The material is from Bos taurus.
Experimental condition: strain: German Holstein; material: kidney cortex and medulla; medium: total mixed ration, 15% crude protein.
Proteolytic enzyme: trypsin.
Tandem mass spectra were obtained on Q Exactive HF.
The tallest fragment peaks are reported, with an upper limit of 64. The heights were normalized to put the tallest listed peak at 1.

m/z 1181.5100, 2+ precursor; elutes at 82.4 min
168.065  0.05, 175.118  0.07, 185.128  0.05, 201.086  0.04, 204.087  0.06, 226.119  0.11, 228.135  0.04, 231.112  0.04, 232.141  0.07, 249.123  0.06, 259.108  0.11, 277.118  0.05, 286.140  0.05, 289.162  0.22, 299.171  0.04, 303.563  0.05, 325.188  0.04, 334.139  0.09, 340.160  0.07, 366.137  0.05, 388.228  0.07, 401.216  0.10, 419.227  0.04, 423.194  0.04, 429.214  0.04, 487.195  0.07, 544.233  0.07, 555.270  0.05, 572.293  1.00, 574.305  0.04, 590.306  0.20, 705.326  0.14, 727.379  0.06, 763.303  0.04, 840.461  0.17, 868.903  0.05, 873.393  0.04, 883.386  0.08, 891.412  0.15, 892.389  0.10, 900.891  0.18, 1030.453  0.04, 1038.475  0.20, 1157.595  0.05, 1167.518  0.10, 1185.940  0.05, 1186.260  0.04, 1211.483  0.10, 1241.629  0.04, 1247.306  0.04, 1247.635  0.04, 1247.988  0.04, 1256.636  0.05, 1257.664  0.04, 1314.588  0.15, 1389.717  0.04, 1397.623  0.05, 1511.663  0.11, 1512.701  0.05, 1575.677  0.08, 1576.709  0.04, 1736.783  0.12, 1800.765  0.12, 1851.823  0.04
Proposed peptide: EFGIDPQNM[+15.9949]FEFWDW[+15.9949]VGGR
Probability: 75%
Next best: nothing close
Fragment annotation: {"y1": 175.12, "internal PQ": 226.12, "y2": 232.14, "a2": 249.12, "b2-H2O": 259.11, "b2": 277.12, "internal GID": 286.14, "y3": 289.16, "b3": 334.14, "internal PQN": 340.16, "y4": 388.23, "b4-H2O": 429.21, "internal PQNM[+15.9949]": 487.20, "b5-H2O": 544.23, "y5": 590.31, "y6": 705.33, "internal PQNM[+15.9949]FE": 763.30, "y7-H2O": 873.39, "b8-H2O": 883.39, "y7": 891.41, "y14-NH3²⁺": 892.39, "y14²⁺": 900.89, "y8": 1038.48, "y9": 1167.52, "y10": 1314.59, "y11-CH4SO": 1397.62, "y12-CH4SO": 1511.66, "y12": 1575.68, "y14-CH4SO": 1736.78, "y14": 1800.77}